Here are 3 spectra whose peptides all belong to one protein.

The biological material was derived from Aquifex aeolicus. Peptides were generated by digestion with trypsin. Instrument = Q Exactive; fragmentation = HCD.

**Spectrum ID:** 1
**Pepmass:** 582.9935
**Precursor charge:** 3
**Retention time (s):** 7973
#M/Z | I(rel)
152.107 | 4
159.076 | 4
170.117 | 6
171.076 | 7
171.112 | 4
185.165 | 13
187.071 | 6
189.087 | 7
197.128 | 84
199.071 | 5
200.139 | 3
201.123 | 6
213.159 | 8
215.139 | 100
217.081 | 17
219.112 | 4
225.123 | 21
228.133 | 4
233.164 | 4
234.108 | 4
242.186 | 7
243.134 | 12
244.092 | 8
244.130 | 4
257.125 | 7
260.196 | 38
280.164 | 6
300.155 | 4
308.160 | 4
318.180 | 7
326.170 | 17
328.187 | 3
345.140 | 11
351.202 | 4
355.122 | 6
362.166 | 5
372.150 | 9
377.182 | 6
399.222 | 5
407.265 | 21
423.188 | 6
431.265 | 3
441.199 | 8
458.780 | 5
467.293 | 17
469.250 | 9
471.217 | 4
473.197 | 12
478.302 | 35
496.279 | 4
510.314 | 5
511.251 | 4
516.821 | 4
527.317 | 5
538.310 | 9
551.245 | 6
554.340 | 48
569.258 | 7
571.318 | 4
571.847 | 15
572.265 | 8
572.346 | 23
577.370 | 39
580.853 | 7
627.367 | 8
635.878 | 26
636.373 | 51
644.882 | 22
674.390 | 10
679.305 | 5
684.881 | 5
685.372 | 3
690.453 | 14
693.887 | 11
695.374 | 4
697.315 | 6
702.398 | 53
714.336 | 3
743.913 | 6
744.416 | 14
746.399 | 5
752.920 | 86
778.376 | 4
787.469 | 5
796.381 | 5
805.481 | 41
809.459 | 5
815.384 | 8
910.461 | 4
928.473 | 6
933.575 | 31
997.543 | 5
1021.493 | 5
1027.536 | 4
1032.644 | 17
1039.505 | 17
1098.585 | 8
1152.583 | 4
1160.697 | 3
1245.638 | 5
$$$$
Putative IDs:
1) ELTDQQVKDIVAFLK | 0.99
Labelled peaks: 171.112 [internal-VA], 185.165 [internal-IV-CO], 189.087 [internal-TD-CO], 199.071 [internal-TD-H2O], 200.139 [internal-QV-CO], 213.159 [internal-IV], 215.139 [a2], 217.081 [internal-TD], 219.112 [internal-AF], 225.123 [b2-H2O], 228.133 [internal-QV], 242.186 [y2-H2O], 243.134 [b2], 244.092 [internal-DQ], 244.130 [internal-KD], 257.125 [internal-QQ], 260.196 [y2], 318.180 [internal-VAF], 326.170 [b3-H2O], 328.187 [internal-DIV], 345.140 [internal-TDQ], 372.150 [internal-DQQ], 399.222 [internal-DIVA], 407.265 [y3], 431.265 [internal-IVAF], 441.199 [b4-H2O], 458.780 [y8-NH3²⁺], 467.293 [y8²⁺], 471.217 [internal-DQQV], 473.197 [internal-TDQQ], 478.302 [y4], 516.821 [y9²⁺], 569.258 [b5-H2O], 571.847 [y10-H2O²⁺], 572.346 [y10-NH3²⁺], 577.370 [y5], 580.853 [y10²⁺], 635.878 [y11-H2O²⁺], 636.373 [y11-NH3²⁺], 644.882 [y11²⁺], 690.453 [y6], 693.887 [y12-NH3²⁺], 697.315 [b6-H2O], 702.398 [y12²⁺], 743.913 [y13-H2O²⁺], 752.920 [y13²⁺], 787.469 [y7-H2O], 796.381 [b7-H2O], 805.481 [y7], 809.459 [y14²⁺], 933.575 [y8], 1032.644 [y9], 1039.505 [b9-H2O], 1152.583 [b10-H2O], 1160.697 [y10]

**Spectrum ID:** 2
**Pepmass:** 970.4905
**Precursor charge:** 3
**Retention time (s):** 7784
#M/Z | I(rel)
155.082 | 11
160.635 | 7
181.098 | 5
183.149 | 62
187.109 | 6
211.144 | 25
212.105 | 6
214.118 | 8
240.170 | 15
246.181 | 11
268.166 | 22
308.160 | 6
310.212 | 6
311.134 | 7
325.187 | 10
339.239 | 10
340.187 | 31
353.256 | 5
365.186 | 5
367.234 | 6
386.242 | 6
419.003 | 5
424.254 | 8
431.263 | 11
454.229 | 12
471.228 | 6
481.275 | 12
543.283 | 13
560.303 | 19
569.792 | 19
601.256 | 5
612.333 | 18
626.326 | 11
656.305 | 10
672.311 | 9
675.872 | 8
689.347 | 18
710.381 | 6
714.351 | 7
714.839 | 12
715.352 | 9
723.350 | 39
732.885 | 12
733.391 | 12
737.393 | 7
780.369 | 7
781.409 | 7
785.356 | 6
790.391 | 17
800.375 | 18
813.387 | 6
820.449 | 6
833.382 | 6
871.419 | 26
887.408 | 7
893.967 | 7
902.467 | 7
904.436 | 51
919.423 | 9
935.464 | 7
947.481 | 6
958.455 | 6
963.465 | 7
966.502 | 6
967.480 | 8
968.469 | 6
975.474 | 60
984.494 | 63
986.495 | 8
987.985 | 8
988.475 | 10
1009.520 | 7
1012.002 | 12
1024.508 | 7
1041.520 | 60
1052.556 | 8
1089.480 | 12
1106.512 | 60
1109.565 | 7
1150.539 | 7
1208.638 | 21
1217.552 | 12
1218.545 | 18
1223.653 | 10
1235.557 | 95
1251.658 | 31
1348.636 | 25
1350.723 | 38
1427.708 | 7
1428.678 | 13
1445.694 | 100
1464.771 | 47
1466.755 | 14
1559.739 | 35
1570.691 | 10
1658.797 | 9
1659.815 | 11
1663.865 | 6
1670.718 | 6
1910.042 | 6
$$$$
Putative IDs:
1) AKDVEEQALGPIVNPIEMANTEENAVK | 0.99
Labelled peaks: 155.082 [internal-GP], 183.149 [internal-PI-CO], 211.144 [internal-PI], 212.105 [internal-NP], 214.118 [internal-VN], 246.181 [y2], 268.166 [internal-LGP], 310.212 [internal-PIV], 325.187 [internal-NPI], 340.187 [internal-PIE], 367.234 [internal-GPIV], 424.254 [internal-PIVN], 431.263 [y4], 454.229 [internal-NPIE], 471.228 [internal-PIEM], 543.283 [b5], 560.303 [y5], 569.792 [b11²⁺], 626.326 [b12²⁺], 656.305 [internal-PIEMAN], 672.311 [b6], 675.872 [b13²⁺], 689.347 [y6], 714.351 [y13-H2O²⁺], 714.839 [y13-NH3²⁺], 723.350 [y13²⁺], 732.885 [b14²⁺], 733.391 [b14²⁺ isotope], 780.369 [y14²⁺], 781.409 [b15²⁺], 790.391 [y7], 800.375 [b7], 871.419 [b8], 887.408 [y8-NH3], 893.967 [b17-NH3²⁺], 902.467 [b17²⁺], 904.436 [y8], 958.455 [y9-NH3], 966.502 [b9-H2O], 967.480 [b9-NH3], 975.474 [y9], 984.494 [b9], 1024.508 [b10-NH3], 1041.520 [b10], 1089.480 [y10-NH3], 1106.512 [y10], 1217.552 [y11-H2O], 1218.545 [y11-NH3], 1235.557 [y11], 1251.658 [b12], 1348.636 [y12], 1350.723 [b13], 1428.678 [y13-NH3], 1445.694 [y13], 1464.771 [b14], 1559.739 [y14], 1658.797 [y15]

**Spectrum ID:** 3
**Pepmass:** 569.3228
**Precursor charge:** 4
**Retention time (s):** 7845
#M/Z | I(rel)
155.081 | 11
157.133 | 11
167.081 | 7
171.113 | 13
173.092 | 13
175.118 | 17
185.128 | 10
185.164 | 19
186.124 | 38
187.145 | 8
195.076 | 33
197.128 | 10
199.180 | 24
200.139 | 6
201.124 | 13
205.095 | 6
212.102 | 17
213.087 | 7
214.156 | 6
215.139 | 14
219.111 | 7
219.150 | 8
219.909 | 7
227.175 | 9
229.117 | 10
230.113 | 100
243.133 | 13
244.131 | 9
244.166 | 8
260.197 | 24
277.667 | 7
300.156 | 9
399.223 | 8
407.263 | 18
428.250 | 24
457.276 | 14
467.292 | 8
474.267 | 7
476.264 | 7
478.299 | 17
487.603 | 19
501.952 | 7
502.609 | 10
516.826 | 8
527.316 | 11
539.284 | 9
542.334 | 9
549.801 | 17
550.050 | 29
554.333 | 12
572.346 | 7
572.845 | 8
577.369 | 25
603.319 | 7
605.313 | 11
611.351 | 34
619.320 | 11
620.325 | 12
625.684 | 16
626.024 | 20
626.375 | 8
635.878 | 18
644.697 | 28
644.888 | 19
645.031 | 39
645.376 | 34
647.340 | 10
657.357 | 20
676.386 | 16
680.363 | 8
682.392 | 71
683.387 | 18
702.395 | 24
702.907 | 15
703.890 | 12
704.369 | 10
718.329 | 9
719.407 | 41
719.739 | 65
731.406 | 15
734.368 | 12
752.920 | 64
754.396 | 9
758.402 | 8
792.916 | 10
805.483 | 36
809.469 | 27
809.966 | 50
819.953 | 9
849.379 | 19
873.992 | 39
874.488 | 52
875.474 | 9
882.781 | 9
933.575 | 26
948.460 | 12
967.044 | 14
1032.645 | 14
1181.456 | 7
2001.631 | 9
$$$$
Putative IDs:
1) TQLGKELTDQQVKDIVAFLK | 0.99
Labelled peaks: 212.102 [b2-H2O], 213.087 [b2-NH3], 230.113 [b2], 260.197 [y2], 399.223 [internal-DIVA], 407.263 [y3], 428.250 [internal-LGKE], 467.292 [y8²⁺], 478.299 [y4], 516.826 [y9²⁺], 572.346 [y10-NH3²⁺], 572.845 [y10-NH3²⁺ isotope], 577.369 [y5], 625.684 [y16³⁺], 635.878 [y11-H2O²⁺], 644.697 [y17³⁺], 644.888 [y11²⁺], 645.031 [y17³⁺ isotope], 657.357 [b6], 682.392 [y18³⁺], 702.395 [y12²⁺], 752.920 [y13²⁺], 792.916 [b14²⁺], 805.483 [y7], 809.469 [y14²⁺], 809.966 [y14²⁺ isotope], 873.992 [y15²⁺], 874.488 [y15²⁺ isotope], 933.575 [y8], 1032.645 [y9]

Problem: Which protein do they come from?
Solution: Cytochrome c peroxidase (cpx, O66533).

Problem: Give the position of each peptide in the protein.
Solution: AKDVEEQALGPIVNPIEMANTEENAVK (120-146), TQLGKELTDQQVKDIVAFLK (308-327), ELTDQQVKDIVAFLK (313-327).

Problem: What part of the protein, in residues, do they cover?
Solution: A total of 47 of 355 residues (13%).